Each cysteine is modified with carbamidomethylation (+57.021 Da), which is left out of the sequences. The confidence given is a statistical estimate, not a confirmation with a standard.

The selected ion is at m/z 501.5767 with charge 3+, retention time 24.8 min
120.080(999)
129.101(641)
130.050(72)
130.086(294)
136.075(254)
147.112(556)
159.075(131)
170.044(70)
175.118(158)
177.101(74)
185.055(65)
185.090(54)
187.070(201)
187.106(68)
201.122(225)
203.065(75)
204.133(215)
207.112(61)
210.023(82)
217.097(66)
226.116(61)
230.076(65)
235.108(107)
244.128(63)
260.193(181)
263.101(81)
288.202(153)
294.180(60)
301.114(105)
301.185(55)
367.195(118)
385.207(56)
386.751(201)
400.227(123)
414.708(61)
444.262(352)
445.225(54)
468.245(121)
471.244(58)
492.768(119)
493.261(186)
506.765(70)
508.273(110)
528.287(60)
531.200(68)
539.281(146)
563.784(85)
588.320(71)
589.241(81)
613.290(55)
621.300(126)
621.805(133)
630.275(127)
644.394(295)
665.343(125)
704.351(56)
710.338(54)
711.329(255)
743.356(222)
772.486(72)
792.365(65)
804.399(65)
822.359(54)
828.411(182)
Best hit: GGFDNAIYHQPQR
Confidence: very high
Bond coverage: 9 of 12 | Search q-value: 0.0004 | Protein match: EGF-like domain-containing protein (C09F9.2, O62055) | Location: 1521-1533 | Protein's organism: Caenorhabditis elegans | Residues whose order the peaks leave open: G1-F3, P11-Q12
Identified fragments: 175.12: y1 +R, 400.23: y3 +PQ, 528.29: y4 +Q, 665.34: y5 +H, 828.41: y6 +Y, 414.71: y6^2+, 471.24: y7^2+ +I, 506.77: y8^2+ +A, 563.78: y9^2+ +N, 621.30: y10^2+ +D, 301.11: internal-DNA, 120.08: F immonium, 136.08: Y immonium, 621.81: y10^2+ iso1

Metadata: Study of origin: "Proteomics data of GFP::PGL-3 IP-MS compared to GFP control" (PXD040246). Sample: Caenorhabditis elegans. Sample conditions: material: embryos; treatment: heat stress (26 °C); extract: GFP-Trap immunoprecipitation. The proteins underwent trypsin digestion. The instrument in this experiment was Orbitrap Exploris 480; ions were fragmented by HCD.